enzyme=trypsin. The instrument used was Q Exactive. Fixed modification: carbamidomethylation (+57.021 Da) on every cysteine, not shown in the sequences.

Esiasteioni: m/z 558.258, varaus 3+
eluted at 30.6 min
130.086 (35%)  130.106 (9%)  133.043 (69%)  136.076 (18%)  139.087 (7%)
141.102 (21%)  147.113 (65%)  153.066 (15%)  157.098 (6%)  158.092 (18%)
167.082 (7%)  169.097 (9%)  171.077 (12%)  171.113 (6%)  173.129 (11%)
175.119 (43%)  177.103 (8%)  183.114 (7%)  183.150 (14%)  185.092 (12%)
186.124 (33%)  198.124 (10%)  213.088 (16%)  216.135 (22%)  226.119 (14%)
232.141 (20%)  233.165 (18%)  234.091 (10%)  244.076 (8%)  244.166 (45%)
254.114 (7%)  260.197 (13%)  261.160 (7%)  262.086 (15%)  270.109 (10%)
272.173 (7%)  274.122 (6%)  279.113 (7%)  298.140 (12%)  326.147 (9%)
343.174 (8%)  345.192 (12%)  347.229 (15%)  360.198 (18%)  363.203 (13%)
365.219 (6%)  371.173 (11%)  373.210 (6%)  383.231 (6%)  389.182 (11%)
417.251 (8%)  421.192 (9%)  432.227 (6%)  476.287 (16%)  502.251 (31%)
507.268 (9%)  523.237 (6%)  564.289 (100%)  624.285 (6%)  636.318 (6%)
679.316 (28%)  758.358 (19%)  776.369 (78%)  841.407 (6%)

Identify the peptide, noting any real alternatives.
SKFICTCPDGFQGR (very high)

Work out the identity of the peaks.
564.289: y5
776.369: y7
133.043: imm(C(cam))
175.119: y1
679.316: y6
216.135: b2
232.141: y2
758.358: y7-H2O
360.198: y3
158.092: y1-NH3
476.287: b4
363.203: b3
345.192: b3-H2O
198.124: b2-H2O
270.109: internal-PDG
421.192: internal-FIC
507.268: y4
343.174: y3-NH3
636.318: b5

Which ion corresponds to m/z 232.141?
At m/z 232.141 the ion is y2, which denotes the last 2 residues (GR), charge 1+.